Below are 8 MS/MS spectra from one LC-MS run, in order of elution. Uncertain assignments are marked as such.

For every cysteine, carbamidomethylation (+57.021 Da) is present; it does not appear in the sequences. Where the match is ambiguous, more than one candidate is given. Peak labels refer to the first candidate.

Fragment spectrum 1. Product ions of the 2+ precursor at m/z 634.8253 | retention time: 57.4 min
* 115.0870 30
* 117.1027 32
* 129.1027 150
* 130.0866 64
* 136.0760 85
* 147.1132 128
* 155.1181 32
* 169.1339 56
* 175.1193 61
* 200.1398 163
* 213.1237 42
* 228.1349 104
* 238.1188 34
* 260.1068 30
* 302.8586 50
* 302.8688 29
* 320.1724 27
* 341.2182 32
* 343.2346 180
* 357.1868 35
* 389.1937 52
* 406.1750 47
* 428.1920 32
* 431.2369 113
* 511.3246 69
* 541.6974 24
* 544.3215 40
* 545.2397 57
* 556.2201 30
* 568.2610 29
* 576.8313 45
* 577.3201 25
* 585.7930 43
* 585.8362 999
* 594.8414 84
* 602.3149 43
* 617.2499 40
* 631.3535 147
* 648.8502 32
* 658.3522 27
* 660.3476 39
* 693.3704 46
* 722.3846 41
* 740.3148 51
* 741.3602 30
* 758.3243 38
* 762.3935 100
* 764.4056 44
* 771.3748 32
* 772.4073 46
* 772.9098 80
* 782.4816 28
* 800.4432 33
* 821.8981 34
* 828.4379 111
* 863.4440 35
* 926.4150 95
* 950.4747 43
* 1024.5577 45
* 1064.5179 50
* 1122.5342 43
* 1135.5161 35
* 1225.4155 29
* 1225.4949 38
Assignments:
147.11: y_1+ +K
343.23: y_3+ +PV
511.32: y_5+ +PA
782.48: y_8+ +ASL
320.17: b_2+ +RY
758.32: b_6+
428.19: b_7++ +P
926.42: b_8+ +A
1122.53: b_10+ +PV
129.10: y_1-H2O+
130.09: y_1-NH3+
389.19: b_3-H3PO4+
660.35: b_6-H3PO4+
740.31: b_6-H2O+
828.44: b_8-H3PO4+
1024.56: b_10-H3PO4+
585.84: precursor-H3PO4++
136.08: Imm-Y
Putative peptide: RYS(ph)ASLPAPVK
Posterior probability: 98%
Next best: none found
PTMs: phosphorylation on S3 | Share of listed intensity explained: 50% | Organism: Homo sapiens | Stretches of unproven order: R1-Y2, A4-L6, P9-V10

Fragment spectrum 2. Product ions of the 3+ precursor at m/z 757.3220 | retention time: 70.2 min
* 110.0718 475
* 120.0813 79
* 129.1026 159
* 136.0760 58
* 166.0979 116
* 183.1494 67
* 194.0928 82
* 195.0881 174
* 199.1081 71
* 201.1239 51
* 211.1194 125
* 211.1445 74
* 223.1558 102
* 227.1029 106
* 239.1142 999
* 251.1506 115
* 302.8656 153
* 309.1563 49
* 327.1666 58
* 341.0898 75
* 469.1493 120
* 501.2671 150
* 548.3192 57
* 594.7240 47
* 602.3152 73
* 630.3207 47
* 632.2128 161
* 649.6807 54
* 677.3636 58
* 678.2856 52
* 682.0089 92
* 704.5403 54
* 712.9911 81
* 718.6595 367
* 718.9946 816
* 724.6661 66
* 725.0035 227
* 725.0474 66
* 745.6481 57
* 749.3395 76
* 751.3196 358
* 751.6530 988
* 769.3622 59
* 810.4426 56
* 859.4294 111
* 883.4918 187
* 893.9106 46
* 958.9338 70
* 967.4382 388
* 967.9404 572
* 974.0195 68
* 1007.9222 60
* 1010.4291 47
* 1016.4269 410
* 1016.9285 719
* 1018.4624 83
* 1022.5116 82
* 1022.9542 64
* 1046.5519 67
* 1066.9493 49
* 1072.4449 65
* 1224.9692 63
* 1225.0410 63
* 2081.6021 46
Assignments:
594.72: y_9++
1016.43: y_16++
1066.95: y_17++ +T
239.11: b_2+ +HT
548.32: b_5+ +PLV
677.36: b_6+ +E
630.32: y_5-H3PO4+
967.44: y_16-H3PO4++
1007.92: y_16-NH3++
211.12: a_2+
724.67: precursor-H3PO4+++
751.32: precursor-H2O+++
751.65: precursor-NH3+++
110.07: Imm-H
120.08: Imm-F
967.94: y_16-H3PO4++ iso1
1016.93: y_16++ iso1
Putative peptide: HTPLVEFEEEESDKRES(ph)E
Posterior probability: 65%
Next best: HTPLVEFEEEES(ph)DKRESE [20%]
Too few site-determining ions to place the modification firmly.
Organism: Homo sapiens

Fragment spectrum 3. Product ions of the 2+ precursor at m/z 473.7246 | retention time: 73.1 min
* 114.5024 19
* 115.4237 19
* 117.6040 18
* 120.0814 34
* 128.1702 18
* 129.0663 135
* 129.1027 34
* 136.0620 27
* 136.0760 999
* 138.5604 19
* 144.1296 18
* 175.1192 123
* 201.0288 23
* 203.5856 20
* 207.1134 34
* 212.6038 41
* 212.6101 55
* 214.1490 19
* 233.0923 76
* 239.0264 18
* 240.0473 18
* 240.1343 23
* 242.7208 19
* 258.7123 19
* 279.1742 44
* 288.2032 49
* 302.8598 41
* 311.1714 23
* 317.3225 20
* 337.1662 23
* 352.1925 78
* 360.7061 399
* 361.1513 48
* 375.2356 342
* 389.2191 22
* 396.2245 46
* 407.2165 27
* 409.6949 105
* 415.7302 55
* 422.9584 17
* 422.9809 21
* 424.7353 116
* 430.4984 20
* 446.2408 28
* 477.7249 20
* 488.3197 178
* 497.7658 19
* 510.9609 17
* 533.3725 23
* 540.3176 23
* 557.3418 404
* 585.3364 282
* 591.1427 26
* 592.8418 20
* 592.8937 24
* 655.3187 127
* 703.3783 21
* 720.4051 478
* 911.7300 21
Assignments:
175.12: y_1+ +R
288.20: y_2+ +I
375.24: y_3+ +S
488.32: y_4+ +L
655.32: y_5+ +S(ph)
409.69: y_6++ +Y
129.07: b_2+ +GA
557.34: y_5-H3PO4+
279.17: y_5-H3PO4++
720.41: y_6-H3PO4+
360.71: y_6-H3PO4++
396.22: y_7-H3PO4++
361.15: b_4-H3PO4+
424.74: precursor-H3PO4++
136.08: Imm-Y
Putative peptide: GAYS(ph)LSIR
Posterior probability: 99%
Next best: none found
PTMs: phosphorylation on S4 | Share of listed intensity explained: 71% | Stretches of unproven order: G1-A2

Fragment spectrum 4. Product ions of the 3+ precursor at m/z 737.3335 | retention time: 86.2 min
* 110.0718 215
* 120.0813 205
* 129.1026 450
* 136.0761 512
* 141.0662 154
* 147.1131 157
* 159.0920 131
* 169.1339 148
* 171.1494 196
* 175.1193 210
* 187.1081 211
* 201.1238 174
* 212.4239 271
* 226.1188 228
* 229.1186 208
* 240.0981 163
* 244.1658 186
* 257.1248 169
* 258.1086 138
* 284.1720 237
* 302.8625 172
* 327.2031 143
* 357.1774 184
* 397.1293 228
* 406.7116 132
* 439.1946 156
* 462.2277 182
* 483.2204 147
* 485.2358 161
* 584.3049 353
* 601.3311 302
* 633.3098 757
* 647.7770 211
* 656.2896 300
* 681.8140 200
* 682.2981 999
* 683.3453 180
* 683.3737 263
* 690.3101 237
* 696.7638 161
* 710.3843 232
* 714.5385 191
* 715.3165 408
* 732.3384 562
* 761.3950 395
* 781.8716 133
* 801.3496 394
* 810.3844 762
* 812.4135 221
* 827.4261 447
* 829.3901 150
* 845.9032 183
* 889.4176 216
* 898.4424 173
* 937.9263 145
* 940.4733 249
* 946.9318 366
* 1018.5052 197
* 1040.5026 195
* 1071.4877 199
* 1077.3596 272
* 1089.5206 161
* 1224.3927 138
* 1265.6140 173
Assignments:
175.12: y_1+ +R
601.33: y_5+
827.43: y_7+ +PE
682.30: y_12++
584.30: y_5-NH3+
357.18: y_6-NH3++
810.38: y_7-NH3+
1040.50: y_10-H3PO4+
1265.61: y_12-H3PO4+
633.31: y_12-H3PO4++
829.39: b_8-H2O+
Putative peptide: NSSQSLMVPQSGS(ph)PEPESIR
Posterior probability: 80%
Next best: NSSQSLMVPQS(ph)GSPEPESIR [10%]
Too few site-determining ions to place the modification firmly.
Organism: Homo sapiens

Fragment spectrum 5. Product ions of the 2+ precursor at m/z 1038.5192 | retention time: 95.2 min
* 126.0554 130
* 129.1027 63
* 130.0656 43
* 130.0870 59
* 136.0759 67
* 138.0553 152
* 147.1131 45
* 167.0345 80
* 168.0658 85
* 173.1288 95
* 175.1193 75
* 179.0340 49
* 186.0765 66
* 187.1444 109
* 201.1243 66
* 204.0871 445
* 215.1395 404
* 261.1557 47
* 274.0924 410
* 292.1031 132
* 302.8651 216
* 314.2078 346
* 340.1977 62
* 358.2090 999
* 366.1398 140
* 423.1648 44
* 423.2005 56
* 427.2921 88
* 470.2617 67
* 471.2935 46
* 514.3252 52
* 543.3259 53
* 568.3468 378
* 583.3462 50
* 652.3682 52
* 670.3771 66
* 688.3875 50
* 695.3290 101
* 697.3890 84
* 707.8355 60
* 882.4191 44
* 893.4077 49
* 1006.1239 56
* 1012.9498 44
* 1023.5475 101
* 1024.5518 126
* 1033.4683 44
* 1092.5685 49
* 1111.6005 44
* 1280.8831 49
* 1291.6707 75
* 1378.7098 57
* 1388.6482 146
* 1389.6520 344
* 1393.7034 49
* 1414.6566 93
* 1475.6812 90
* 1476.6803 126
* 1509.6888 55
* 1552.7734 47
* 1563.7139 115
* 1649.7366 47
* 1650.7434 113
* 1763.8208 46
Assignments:
147.11: y_1+ +K
261.16: y_3+ +GG
358.21: y_4+ +P
471.29: y_5+ +L
568.35: y_6+ +P
697.39: y_7+ +E
1023.55: y_10+ +PTQ
1388.65: y_13+ +PTS(ph)
1475.68: y_14+ +S
1649.74: y_16+ +SS
215.14: b_2+ +TL
314.21: b_3+ +V
427.29: b_4+ +L
514.33: b_5+ +S
688.39: b_7+ +SS
129.10: y_1-H2O+
130.09: y_1-NH3+
340.20: y_4-H2O+
1092.57: y_11-H3PO4+
583.35: b_6-H2O+
670.38: b_7-H2O+
187.14: a_2+
173.13: LS-CO internal
201.12: LS internal
1024.55: y_10+ iso1
1476.68: y_14+ iso1
Putative peptide: TLVLSSSPTS(ph)PTQEPLPGGK
Posterior probability: 95%
Next best: none found
PTMs: phosphorylation on S10 | Share of listed intensity explained: 50% | Organism: Homo sapiens | Stretches of unproven order: T1-L2, P8-S10, P11-Q13

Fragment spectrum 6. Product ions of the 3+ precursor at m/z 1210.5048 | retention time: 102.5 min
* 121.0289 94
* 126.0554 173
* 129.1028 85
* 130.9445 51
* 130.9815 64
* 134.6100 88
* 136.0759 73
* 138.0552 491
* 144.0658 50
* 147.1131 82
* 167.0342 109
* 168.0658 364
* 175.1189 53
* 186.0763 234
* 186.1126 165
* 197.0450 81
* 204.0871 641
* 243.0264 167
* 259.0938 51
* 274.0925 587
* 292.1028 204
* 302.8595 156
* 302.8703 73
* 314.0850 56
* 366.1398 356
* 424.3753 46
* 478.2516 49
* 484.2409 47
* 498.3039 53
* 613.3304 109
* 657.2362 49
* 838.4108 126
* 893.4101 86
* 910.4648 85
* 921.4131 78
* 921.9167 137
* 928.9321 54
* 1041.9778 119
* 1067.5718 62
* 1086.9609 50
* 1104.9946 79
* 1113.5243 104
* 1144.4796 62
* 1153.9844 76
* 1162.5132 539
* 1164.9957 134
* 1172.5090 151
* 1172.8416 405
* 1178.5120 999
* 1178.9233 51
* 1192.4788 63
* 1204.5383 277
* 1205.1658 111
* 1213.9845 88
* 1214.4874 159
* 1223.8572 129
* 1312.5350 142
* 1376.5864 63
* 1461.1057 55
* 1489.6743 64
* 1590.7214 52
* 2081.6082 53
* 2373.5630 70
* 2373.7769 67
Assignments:
147.11: y_1+ +K
478.25: y_4+ +TTE
1204.54: y_10+
1376.59: y_12+ +GD
1489.67: y_13+ +L
1590.72: y_14+ +T
921.41: y_17++ +GGH
1086.96: y_20++ +SED
1144.48: y_21++ +D
498.30: b_4+
613.33: b_5+ +D
893.41: b_7+ +IS(ph)
129.10: y_1-H2O+
136.08: Imm-Y
921.92: y_17++ iso1
Putative peptide: RLLDDIS(ph)NGYDDSEDGGHTLGDPSYSYETTEK
Posterior probability: 65%
Next best: RLLDDISNGY(ph)DDSEDGGHTLGDPSYSYETTEK [25%]
Too few site-determining ions to place the modification firmly.
Organism: Homo sapiens

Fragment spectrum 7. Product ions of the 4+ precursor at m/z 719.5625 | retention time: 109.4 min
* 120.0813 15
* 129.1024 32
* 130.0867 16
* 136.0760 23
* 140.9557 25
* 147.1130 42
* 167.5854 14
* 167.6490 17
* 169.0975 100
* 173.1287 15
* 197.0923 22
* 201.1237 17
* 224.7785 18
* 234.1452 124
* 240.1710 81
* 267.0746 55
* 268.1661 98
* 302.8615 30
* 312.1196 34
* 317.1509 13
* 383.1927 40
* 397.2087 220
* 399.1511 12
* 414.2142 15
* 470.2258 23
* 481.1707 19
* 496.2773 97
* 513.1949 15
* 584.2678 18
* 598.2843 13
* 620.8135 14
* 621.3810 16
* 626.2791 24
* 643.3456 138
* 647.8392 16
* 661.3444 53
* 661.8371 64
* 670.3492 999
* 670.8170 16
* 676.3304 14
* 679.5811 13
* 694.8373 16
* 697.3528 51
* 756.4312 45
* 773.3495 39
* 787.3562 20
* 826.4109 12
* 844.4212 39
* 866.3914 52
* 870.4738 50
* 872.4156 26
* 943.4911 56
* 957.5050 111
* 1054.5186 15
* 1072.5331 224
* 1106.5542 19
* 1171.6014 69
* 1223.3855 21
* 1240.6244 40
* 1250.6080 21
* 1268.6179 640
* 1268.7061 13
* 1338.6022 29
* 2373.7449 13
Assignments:
787.36: y_13++
866.39: y_15++ +SA
120.08: Imm-F
136.08: Imm-Y
Putative peptide: SSM(ox)ASS(ph)PISSISADSFYADIDHHTPR
Posterior probability: 25%
Next best: S(ph)SM(ox)ASSPISSISADSFYADIDHHTPR [15%]; SSM(ox)AS(ph)SPISSISADSFYADIDHHTPR [5%]; SS(ph)M(ox)ASSPISSISADSFYADIDHHTPR [5%]; other [50%]
Too few site-determining ions to place the modification firmly.

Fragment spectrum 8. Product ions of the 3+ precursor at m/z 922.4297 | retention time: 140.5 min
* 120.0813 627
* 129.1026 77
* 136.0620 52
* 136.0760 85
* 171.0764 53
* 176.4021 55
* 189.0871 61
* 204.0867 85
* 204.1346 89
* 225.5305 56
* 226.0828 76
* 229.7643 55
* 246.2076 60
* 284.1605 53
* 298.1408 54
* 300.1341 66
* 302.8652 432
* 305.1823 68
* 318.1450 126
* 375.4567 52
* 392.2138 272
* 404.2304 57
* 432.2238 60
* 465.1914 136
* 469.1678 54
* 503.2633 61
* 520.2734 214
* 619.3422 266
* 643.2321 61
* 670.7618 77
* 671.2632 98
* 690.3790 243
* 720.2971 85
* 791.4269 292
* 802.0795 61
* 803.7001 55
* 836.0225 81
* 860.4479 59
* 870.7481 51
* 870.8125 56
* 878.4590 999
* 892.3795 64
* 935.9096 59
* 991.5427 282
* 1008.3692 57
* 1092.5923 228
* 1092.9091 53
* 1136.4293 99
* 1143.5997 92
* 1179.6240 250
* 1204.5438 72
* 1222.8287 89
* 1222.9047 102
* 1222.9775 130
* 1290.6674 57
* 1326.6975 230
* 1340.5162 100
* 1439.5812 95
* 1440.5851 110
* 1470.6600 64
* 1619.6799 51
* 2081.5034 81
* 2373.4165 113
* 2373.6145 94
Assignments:
204.13: y_2+ +GK
305.18: y_3+ +T
392.21: y_4+ +S
520.27: y_5+ +Q
619.34: y_6+ +V
690.38: y_7+ +A
791.43: y_8+ +T
878.46: y_9+ +S
991.54: y_10+ +I
1092.59: y_11+ +T
1179.62: y_12+ +S
1326.70: y_13+ +F
1008.37: b_9+
1136.43: b_11+ +GA
1340.52: b_13+ +FG
1439.58: b_14+ +V
129.10: y_1-H2O+
860.45: y_9-H2O+
226.08: b_2-H2O+
469.17: b_4-H2O+
643.23: b_6-H3PO4+
171.08: ST-H2O internal
189.09: ST internal
120.08: Imm-F
1440.59: b_14+ iso1
Putative peptide: ENENSS(ph)PVAGAFGVFSTISTAVQSTGK
Posterior probability: 65%
Next best: ENENS(ph)SPVAGAFGVFSTISTAVQSTGK [30%]
Too few site-determining ions to place the modification firmly.
Organism: Homo sapiens

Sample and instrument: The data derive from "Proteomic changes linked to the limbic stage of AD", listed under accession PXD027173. Organism: Homo sapiens. Sample details: material: brain tissue, entorhinal cortex; clinical group: Alzheimer's disease (Braak stage III-IV); extract: Fe(III)-IMAC phosphopeptide enrichment. Enzymatic digestion was performed using trypsin. Instrument = Q Exactive HF; fragmentation = HCD.